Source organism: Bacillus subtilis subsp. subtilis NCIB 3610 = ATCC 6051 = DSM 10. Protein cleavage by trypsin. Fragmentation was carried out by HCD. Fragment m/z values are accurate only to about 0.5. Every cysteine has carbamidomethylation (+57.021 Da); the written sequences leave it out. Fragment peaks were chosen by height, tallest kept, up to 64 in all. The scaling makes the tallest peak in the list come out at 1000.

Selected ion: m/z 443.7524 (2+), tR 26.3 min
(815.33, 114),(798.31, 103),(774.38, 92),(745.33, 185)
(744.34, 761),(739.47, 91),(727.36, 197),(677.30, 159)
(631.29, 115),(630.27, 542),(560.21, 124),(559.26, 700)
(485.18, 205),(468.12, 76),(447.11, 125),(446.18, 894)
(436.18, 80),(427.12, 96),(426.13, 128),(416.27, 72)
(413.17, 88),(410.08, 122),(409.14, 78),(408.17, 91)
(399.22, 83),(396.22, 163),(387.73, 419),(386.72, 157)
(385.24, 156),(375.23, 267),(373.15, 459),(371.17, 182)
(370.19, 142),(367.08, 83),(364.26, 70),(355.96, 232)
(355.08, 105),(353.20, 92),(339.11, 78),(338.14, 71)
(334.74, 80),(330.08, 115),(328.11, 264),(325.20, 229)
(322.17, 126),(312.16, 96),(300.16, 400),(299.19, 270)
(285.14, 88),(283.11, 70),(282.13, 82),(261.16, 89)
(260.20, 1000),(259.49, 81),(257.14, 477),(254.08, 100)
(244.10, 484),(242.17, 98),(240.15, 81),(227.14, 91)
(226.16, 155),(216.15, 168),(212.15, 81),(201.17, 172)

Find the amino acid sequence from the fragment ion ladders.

The precursor ion at m/z 443.7524 carries charge 2+, so its neutral mass is 885.490 Da.

y ladder, starting at 19.018 for water plus a proton, read from the C-terminus:
y2 260.20: +241.18 = a gap that fits K/Q + L/I (order open)
y3 375.23: +115.03 = D
y4 446.18: +70.95 = A
y5 559.26: +113.08 = L/I
y6 630.27: +71.01 = A
y7 744.34: +114.07 = N
y8 815.33: +70.99 = A
The whole peptide (MH+) lies 71.17 above the last y ion, matching A

b series, N-terminal end first, starting from the mass of a proton (1.007):
b 257.14: +256.13 = a mass that would fit K/Q + K/Q
b 328.11: +70.97 = A

What the steps support is AANALAD<gap 241.18>; they leave the rest open. L = Leu or Ile.

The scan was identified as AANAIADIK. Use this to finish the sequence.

- IK: calculated 241.179, observed 241.18
The peptide's calculated mass is 885.492 Da.

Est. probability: 99%
Peaks accounted for: 260.20 -> y2, 375.23 -> y3, 446.18 -> y4, 559.26 -> y5, 630.27 -> y6, 744.34 -> y7, 373.15 -> y7 2+, 815.33 -> y8, 408.17 -> y8 2+, 257.14 -> b3, 328.11 -> b4, 242.17 -> y2-H2O, 727.36 -> y7-NH3, 447.11 -> y4 13C, 560.21 -> y5 13C, 631.29 -> y6 13C, 745.33 -> y7 13C